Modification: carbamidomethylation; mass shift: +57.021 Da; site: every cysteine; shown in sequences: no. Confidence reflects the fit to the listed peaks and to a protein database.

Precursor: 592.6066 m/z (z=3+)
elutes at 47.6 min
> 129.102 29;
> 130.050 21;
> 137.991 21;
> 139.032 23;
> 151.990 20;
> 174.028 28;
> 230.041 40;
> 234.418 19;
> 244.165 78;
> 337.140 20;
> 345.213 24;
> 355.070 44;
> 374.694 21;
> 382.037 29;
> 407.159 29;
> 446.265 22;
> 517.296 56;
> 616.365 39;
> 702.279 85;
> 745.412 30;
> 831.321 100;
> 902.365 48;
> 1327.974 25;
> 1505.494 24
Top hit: GGRSDGGDEAEEVATTPK (confidence 99%)
Mods: none
Molecular formula: C70H114N22O32
Mass error: +0.6 ppm
Bond coverage: 9 of 17
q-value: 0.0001
Precursor neutral mass: 1774.798 Da
Order not shown by the fragments: G1-D8, P17-K18
Fragment annotation: 831.321 -> b9, 702.279 -> b8, 244.165 -> y2, 517.296 -> y5, 902.365 -> b10, 616.365 -> y6, 745.412 -> y7, 129.102 -> y1-H2O, 407.159 -> b9-H2O(2+), 345.213 -> y3, 446.265 -> y4

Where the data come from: Species in the dataset: Leishmania tarentolae and Trypanosoma cruzi cruzi. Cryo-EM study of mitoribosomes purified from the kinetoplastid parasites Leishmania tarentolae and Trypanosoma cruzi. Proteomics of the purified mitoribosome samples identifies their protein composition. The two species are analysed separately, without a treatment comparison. Proteins were subjected to digestion with trypsin. Which instrument? Q Exactive.